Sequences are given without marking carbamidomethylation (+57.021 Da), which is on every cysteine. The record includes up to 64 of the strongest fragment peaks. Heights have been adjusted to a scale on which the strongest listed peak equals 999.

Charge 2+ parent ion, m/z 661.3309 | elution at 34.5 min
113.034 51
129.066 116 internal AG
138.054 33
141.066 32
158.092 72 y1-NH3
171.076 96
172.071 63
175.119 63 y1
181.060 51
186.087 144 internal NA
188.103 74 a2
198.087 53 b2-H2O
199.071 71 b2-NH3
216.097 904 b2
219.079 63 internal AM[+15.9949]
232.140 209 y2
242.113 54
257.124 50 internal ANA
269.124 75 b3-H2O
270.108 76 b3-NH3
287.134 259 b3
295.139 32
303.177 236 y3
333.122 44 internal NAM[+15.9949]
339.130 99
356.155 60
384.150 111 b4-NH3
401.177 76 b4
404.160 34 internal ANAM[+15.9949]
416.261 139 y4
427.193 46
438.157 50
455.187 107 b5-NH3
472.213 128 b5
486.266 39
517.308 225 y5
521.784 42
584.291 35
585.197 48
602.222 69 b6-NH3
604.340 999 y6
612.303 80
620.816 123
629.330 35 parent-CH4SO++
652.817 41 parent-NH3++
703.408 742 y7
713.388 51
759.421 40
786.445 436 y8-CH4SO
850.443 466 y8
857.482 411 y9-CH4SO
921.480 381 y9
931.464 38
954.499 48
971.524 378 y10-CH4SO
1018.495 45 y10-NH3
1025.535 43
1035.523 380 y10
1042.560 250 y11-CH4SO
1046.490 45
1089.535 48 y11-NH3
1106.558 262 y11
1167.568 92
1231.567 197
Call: TNANAM[+15.9949]VSTLAGR (99%)
Molecular formula: C52H92N18O20S; Theoretical neutral mass: 1320.6456 Da; Mass error: +1.2 ppm; Backbone bonds with an ion: 11 of 12; Measured neutral mass: 1320.647 Da; Residues whose order the peaks leave open: T1-N2

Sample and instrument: Recorded for this sample: organism: Brassica napus; material: rapeseed protein isolate; extract: alkaline extraction, acid precipitation, soluble at pH 7.2, ultrafiltration 3 kDa. Protein cleavage by trypsin. The measurements used Orbitrap Exploris 480 as the mass spectrometer and HCD for fragmentation.